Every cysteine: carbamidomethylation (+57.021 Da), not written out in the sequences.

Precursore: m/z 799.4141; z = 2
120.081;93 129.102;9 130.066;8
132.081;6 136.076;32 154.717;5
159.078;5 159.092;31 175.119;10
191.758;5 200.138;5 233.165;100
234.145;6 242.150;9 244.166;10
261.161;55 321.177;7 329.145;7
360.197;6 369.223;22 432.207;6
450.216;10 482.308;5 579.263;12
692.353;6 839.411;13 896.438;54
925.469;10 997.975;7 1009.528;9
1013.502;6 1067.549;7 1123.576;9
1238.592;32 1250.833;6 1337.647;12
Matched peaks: {"F immonium": 120.081, "y1-H2O": 129.102, "a2": 233.165, "y2": 234.145, "b2": 261.161, "y3": 321.177, "internal VDN": 329.145, "y4-H2O": 432.207, "y4": 450.216, "y5": 579.263, "y6": 692.353, "y7": 839.411, "y8": 896.438, "y9": 1009.528, "y10": 1123.576, "y11": 1238.592, "y12": 1337.647}
Hits:
1. FLVDNLGFIEESSK 0.90
Elemental formula: C73H112N16O24
Calculated monoisotopic mass: 1596.8035 Da
Bonds covered: 11 of 13
Taxon: Verticillium dahliae
Precursor neutral mass: 1596.814 Da

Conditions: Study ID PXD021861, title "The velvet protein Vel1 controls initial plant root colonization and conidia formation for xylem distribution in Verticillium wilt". Origin (species): Verticillium dahliae JR2. Sample details: strain: JR2; material: mycelium; medium: potato dextrose medium; time: 72 h growth; extract: GFP-Trap affinity pull-down. Cleavage enzyme: trypsin. Measured on Q Exactive HF. Multiply charged fragments may be listed at their singly charged m/z, since the data were charge-deconvoluted.